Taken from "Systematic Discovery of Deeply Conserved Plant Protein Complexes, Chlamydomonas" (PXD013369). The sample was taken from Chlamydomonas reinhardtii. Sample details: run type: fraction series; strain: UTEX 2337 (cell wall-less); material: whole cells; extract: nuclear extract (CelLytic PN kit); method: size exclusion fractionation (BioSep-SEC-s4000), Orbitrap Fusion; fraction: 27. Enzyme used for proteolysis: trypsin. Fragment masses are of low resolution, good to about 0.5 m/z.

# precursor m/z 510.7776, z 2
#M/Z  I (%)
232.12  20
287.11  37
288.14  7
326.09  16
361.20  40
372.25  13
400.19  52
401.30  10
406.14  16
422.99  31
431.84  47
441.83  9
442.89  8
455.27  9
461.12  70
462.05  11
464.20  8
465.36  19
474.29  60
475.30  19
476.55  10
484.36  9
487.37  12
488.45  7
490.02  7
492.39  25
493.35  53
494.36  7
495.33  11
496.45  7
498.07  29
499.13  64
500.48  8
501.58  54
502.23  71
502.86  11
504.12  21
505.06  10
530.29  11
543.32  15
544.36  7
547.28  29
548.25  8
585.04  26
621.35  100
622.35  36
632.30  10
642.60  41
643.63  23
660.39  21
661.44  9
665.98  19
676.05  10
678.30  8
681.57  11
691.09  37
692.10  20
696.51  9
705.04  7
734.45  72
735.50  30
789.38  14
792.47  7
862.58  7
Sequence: TGQLFLEGR
How sure: firm
Next best: n/a
Modified residues: none
Molecular formula: C45H73N13O14
Error: +0.6 ppm
Share of listed intensity explained: 46%
Cleavages seen: 6 of 8
Protein's organism: Chlamydomonas reinhardtii
Stretches of unproven order: T1-G2, G8-R9
Ion assignments: 232.12 (y2) | 361.20 (y3) | 474.29 (y4) | 621.35 (y5) | 734.45 (y6) | 862.58 (y7) | 431.84 (y7^2) | 287.11 (b3) | 400.19 (b4) | 547.28 (b5) | 660.39 (b6) | 789.38 (b7) | 530.29 (b5-NH3) | 372.25 (a4) | 501.58 (precursor-H2O^2) | 401.30 (b4 iso1) | 475.30 (y4 iso1) | 548.25 (b5 iso1) | 622.35 (y5 iso1) | 661.44 (b6 iso1) | 735.50 (y6 iso1)